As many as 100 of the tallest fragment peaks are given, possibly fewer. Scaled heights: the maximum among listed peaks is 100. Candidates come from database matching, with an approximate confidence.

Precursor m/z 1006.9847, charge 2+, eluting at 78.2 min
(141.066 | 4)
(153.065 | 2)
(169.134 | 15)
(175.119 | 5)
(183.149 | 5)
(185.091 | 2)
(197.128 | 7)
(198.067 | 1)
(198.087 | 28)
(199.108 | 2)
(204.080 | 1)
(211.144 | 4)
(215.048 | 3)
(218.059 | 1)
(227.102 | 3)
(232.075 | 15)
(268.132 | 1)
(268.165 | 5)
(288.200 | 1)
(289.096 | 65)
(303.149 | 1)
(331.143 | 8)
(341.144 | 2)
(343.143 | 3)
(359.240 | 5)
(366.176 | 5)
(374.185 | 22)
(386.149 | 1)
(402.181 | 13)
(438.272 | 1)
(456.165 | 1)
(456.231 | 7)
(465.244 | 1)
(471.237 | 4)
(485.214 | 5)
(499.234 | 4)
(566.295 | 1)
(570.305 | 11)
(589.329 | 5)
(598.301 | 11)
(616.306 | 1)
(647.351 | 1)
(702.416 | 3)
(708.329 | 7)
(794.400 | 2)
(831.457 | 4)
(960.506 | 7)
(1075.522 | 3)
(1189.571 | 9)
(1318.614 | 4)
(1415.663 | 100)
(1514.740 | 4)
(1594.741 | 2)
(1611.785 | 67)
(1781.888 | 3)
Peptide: AC(+57.02)GLPVPENDEEITEALR (prob. 0.99)
Mods: carbamidomethylation on C2 | Theoretical neutral mass: 2011.9521 Da | Observed mass: 2011.955 Da
Labelled peaks: y(1) (175.119) | y(2) (288.200) | y(3) (359.240) | y(5) (589.329) | y(6) (702.416) | y(7) (831.457) | y(8) (960.506) | y(9) (1075.522) | y(10) (1189.571) | y(11) (1318.614) | y(12) (1415.663) | y(12)^2+ (708.329) | y(13) (1514.740) | y(14) (1611.785) | y(16) (1781.888) | b(2) (232.075) | b(3) (289.096) | b(4) (402.181) | b(5) (499.234) | b(6) (598.301) | a(2) (204.080) | a(4) (374.185) | a(5) (471.237) | a(6) (570.305) | internal PV-28 (169.134) | internal LP-28 (183.149) | internal PV (197.128) | internal PE-28 (199.108) | internal LP (211.144) | internal C(+57.02)G (218.059) | internal PE (227.102) | internal GLP (268.165) | internal C(+57.02)GL (331.143) | internal PEN (341.144)

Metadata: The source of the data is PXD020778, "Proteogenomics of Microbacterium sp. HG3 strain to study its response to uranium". The sample material stems from Microbacterium sp. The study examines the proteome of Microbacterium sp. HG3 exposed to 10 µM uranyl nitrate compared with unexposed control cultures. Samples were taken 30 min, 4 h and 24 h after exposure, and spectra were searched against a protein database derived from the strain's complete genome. Conditions of this sample: strain: HG3. The protease here was trypsin. MS used: Q Exactive HF.